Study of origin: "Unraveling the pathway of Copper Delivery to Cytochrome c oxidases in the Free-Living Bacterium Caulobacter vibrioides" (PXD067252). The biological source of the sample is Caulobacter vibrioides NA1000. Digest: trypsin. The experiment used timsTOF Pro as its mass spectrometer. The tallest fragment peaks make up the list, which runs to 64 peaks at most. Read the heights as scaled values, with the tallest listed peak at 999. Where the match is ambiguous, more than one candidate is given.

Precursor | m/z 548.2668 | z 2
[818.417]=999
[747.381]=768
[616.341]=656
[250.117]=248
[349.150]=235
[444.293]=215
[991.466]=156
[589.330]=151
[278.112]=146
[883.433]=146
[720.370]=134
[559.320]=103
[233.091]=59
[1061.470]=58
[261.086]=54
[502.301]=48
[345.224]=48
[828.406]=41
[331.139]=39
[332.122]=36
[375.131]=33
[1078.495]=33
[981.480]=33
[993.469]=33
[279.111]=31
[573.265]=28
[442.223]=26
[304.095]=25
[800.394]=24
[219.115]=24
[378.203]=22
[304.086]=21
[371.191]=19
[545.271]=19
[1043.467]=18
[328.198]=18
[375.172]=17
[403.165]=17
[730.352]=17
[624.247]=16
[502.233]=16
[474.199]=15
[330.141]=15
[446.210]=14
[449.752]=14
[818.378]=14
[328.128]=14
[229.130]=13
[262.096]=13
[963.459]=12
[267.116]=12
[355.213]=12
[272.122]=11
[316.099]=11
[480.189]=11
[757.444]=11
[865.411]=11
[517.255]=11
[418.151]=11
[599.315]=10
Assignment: NYAMGDVVAR
Confidence: 0.99
Alternative assignments: none found
Formula: C46H74N14O15S; Mass error: +1.1 ppm; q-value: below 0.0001; Protein: Leucine--tRNA ligase (leuS, B8GW27); Location: 55-64; Stretches of unproven order: V8-R10
Assignments:
[818.417]=999 (y8)
[747.381]=768 (y7)
[616.341]=656 (y6)
[250.117]=248 (a2)
[349.150]=235 (b3)
[444.293]=215 (y4)
[991.466]=156 (?)
[589.330]=151 (?)
[278.112]=146 (b2)
[883.433]=146 (?)
[720.370]=134 (?)
[559.320]=103 (y5)
[233.091]=59 (?)
[1061.470]=58 (?)
[261.086]=54 (b2-NH3)
[502.301]=48 (?)
[345.224]=48 (y3)
[828.406]=41 (?)
[331.139]=39 (b3-H2O)
[332.122]=36 (b3-NH3)
[375.131]=33 (internal-AMGD)
[1078.495]=33 (?)
[981.480]=33 (y9)
[993.469]=33 (?)
[279.111]=31 (?)
[573.265]=28 (?)
[442.223]=26 (?)
[304.095]=25 (internal-MGD)
[800.394]=24 (?)
[219.115]=24 (?)
[378.203]=22 (?)
[304.086]=21 (?)
[371.191]=19 (internal-GDVV)
[545.271]=19 (?)
[1043.467]=18 (?)
[328.198]=18 (y3-NH3)
[375.172]=17 (?)
[403.165]=17 (internal-MGDV)
[730.352]=17 (y7-NH3)
[624.247]=16 (?)
[502.233]=16 (?)
[474.199]=15 (?)
[330.141]=15 (?)
[446.210]=14 (?)
[449.752]=14 (?)
[818.378]=14 (?)
[328.128]=14 (?)
[229.130]=13 (y2-NH3)
[262.096]=13 (?)
[963.459]=12 (?)
[267.116]=12 (?)
[355.213]=12 (?)
[272.122]=11 (internal-GDV)
[316.099]=11 (?)
[480.189]=11 (b4)
[757.444]=11 (?)
[865.411]=11 (?)
[517.255]=11 (?)
[418.151]=11 (?)
[599.315]=10 (y6-NH3)